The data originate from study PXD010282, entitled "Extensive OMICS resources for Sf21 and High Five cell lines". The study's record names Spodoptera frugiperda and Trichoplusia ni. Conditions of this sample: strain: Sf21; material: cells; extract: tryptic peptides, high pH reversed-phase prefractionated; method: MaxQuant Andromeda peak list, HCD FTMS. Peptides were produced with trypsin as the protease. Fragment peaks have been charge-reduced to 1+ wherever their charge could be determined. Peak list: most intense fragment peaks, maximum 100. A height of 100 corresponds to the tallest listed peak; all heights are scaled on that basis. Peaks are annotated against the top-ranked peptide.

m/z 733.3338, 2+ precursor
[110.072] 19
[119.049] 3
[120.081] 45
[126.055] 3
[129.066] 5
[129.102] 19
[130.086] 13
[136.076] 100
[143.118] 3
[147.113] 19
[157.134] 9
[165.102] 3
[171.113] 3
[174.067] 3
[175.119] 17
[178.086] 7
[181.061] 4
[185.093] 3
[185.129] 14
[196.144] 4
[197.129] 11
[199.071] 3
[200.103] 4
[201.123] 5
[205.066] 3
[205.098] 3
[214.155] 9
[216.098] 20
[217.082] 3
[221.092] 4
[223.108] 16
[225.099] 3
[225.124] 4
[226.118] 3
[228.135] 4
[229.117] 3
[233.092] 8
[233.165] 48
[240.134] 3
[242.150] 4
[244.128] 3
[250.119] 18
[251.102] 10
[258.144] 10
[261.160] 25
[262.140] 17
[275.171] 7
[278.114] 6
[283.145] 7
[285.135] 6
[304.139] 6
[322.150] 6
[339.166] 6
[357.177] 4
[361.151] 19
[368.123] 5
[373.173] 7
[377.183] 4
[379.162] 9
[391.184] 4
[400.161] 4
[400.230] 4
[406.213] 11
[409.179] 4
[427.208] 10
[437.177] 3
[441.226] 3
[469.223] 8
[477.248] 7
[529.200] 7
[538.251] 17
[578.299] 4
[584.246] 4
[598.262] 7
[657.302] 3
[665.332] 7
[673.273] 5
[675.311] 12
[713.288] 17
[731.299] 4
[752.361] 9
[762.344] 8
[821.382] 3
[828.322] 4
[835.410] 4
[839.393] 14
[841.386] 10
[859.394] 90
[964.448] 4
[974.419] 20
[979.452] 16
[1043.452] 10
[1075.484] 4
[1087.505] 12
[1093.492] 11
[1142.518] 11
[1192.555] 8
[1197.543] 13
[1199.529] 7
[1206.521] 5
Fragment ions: y1 147.11, y2 262.14, y3 391.18, y4 538.25, y5 675.31, y6 762.34, y7 859.39, y8 974.42, y9 1087.51, b2 251.10, b3 379.16, b9 1075.48, y1-H2O 129.10, y1-NH3 130.09, y2-H2O 244.13, y3-H2O 373.17, y5-H2O 657.30, y7-H2O 841.39, y10-H2O 1197.54, b2-H2O 233.09, b3-H2O 361.15, a2 223.11, int PS 185.09, int ID-CO 201.12, int QI-CO 214.16, int SQ 216.10, int SH 225.10, int ID 229.12, int QI 242.15, int HF 285.14, int PSH-H2O 304.14, int PSH 322.15, int QID 357.18, int DPSH 437.18, int PSHF 469.22, int HFED 529.20, int PSHFE 598.26, int PSHFED 713.29, H immonium 110.07, F immonium 120.08, Y immonium 136.08
Top candidate: YSQIDPSHFEDK, 0.99
PTMs: none
Theoretical neutral mass: 1464.6521 Da
Explained intensity: 59%
Bond coverage: 10 of 11
Cleavage: one end was not made by the enzyme
Order not fixed by the main ion series: Y1-S2